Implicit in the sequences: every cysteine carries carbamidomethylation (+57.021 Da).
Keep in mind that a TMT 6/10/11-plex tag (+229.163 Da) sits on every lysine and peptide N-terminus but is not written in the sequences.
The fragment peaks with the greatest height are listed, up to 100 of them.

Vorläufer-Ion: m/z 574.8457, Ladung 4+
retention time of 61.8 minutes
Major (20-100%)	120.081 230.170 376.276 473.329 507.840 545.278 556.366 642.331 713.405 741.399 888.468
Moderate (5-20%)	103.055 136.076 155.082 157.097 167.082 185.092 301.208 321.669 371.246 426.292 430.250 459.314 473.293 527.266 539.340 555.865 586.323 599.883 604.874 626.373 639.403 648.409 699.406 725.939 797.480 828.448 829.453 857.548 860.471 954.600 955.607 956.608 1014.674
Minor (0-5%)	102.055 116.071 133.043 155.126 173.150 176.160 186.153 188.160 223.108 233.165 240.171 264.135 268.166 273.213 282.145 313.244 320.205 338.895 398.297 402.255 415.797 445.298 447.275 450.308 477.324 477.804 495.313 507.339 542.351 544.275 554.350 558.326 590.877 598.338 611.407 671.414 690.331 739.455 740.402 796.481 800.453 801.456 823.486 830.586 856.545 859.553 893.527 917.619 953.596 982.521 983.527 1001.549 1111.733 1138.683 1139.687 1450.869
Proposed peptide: AEDPVFLPSPPSKPK
Chance of being right: 99%
PTMs: only the fixed ones; Chemical formula: C99[13C]12H177N20[15N]3O28; Precursor mass error: +3.9 ppm; Source protein: Titin (Ttn, A2ASS6); Position in protein: 27866-27880; Order taken from the database: none
Fragment ions:
  102.06 immonium E
  120.08 immonium F
  157.10 int PS-CO
  167.08 int PS-H2O
  185.09 int PS
  230.17 cleaved tag
  264.14 int PSP-H2O
  273.21 a1
  282.15 int PSP
  301.21 b1
  338.90 y5+++
  371.25 y6+++
  376.28 y1
  402.26 a2
  415.80 y3++
  430.25 b2
  445.30 int SK
  450.31 y4-H2O++
  459.31 y4++
  473.33 y2
  507.84 y5++
  527.27 b3-H2O
  542.35 int PSK
  545.28 b3
  556.37 y6++
  590.88 y7-H2O++
  599.88 y7++
  639.40 y8-H2O++
  642.33 b4
  648.41 y8++
  713.41 a5
  741.40 b5
  823.49 int PSPPSK
  830.59 y3
  860.47 a6
  888.47 b6
  917.62 y4
  1001.55 b7
  1014.67 y5
  1111.73 y6

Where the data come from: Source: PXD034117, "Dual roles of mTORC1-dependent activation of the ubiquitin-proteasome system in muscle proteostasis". The sample comes from Mus musculus. Experimental condition: material: skeletal muscle. Proteins were proteolysed with trypsin. Tandem mass spectra were obtained on Q Exactive HF.